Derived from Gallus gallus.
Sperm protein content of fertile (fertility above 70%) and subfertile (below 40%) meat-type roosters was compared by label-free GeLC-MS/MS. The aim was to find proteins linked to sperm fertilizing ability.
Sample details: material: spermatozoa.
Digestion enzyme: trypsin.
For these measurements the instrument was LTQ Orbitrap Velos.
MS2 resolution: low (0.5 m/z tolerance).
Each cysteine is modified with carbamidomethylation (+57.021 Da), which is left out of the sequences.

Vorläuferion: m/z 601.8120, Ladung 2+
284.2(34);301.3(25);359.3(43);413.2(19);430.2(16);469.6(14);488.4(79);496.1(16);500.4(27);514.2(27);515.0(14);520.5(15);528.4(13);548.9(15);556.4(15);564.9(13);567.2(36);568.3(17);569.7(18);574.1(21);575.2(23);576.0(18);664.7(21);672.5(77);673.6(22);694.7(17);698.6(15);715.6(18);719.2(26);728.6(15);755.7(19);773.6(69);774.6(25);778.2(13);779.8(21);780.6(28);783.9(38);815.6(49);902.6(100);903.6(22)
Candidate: WNETALELAR 0.99
Modifications: none
Formula: C53H83N15O17
Error: +0.3 ppm
Bonds covered: 5 of 9
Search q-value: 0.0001
Protein's organism: Gallus gallus
Measured neutral mass: 1201.609 Da
Residues whose order the peaks leave open: W1-N2, A5-L6, L8-R10
Assignments:
y3	359.3
y4	488.4
y6	672.5
y7	773.6
y8	902.6
b3	430.2
b2-NH3	284.2
b3-NH3	413.2
b2 or y5++	301.3
y6 13C	673.6
y7 13C	774.6
y8 13C	903.6